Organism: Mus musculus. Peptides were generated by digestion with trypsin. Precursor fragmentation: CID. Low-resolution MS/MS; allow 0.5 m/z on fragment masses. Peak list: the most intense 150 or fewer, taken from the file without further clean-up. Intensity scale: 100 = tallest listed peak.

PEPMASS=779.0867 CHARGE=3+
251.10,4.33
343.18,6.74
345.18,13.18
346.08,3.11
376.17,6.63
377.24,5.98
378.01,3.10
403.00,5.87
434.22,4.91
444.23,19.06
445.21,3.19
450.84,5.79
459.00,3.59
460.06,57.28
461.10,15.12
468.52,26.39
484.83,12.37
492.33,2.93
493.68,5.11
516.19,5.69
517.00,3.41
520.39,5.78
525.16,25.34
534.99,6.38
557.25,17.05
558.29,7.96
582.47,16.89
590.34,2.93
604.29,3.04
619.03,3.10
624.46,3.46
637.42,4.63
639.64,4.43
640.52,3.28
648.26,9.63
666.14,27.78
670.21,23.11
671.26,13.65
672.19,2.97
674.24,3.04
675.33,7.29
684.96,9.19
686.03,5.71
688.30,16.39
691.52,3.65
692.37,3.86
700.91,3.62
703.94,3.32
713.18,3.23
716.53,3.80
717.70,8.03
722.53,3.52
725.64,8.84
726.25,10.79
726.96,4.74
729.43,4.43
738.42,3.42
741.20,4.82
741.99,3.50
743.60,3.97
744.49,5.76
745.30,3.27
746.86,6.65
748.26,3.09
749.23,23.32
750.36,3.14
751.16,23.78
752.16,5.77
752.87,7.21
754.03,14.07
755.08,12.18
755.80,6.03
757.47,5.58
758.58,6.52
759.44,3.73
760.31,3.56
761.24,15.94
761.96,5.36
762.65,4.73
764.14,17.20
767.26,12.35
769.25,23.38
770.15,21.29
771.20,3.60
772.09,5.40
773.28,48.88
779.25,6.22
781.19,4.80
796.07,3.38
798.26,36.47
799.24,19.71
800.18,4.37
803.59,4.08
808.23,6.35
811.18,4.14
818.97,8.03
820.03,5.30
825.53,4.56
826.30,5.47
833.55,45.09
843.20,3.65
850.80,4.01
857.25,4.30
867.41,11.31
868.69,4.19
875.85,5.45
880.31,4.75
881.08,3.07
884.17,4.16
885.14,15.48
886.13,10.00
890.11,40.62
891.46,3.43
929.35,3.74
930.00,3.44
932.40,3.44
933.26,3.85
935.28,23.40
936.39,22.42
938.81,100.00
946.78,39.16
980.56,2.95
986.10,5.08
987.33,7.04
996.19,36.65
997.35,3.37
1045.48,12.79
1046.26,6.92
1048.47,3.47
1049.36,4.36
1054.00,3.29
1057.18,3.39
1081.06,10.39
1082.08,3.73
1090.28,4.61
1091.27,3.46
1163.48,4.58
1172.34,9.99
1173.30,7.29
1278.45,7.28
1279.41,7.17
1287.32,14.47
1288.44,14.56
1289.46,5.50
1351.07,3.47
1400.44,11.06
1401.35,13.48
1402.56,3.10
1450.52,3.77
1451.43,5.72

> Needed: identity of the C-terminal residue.
The residue is arginine (R).

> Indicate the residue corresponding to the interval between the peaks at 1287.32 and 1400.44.
Subtraction gives 113.12, which matches the residue mass of leucine or isoleucine (L/I) (113.08).

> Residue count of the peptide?
Length: 19 residues.

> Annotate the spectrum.
444.23: y4, 557.25: y5 +L, 670.21: y6 +L, 798.26: y7 +Q, 935.28: y8 +H, 1048.47: y9 +L, 525.16: y9^2, 1163.48: y10 +D, 582.47: y10^2, 726.25: y13^2 +TAD, 938.81: y17^2, 460.06: b2 +[TMT6plex]-DD, 885.14: b6, 1172.34: b9 +TAD, 1287.32: b10 +D, 1400.44: b11 +L, 769.25: b12^2 +H, 833.55: b13^2 +Q, 946.78: b15^2 +LL, 1045.48: b17^2 +VV, 1081.06: b18^2 +A, 867.41: b6-H2O, 345.18: y3 or b1, 890.11: y16^2 or b14^2, 996.19: y18^2 or b16^2, 773.28: parent-H2O^3, 445.21: y4 M+1, 461.10: b2 M+1, 558.29: y5 M+1, 799.24: y7 M+1, 886.13: b6 M+1, 1173.30: b9 M+1, 1288.44: b10 M+1

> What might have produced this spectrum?
[TMT6plex]-DDPQSITADDLHQLLVVAR
Posterior probability: 99%
Other candidates: nothing close

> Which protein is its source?
Mini-chromosome maintenance complex-binding protein (Mcmbp, Q8R3C0), residues 583 to 601.

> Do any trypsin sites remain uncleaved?
Zero missed sites.

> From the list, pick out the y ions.
y4, y5, y6, y7, y8, y9, y10, y13 and y17.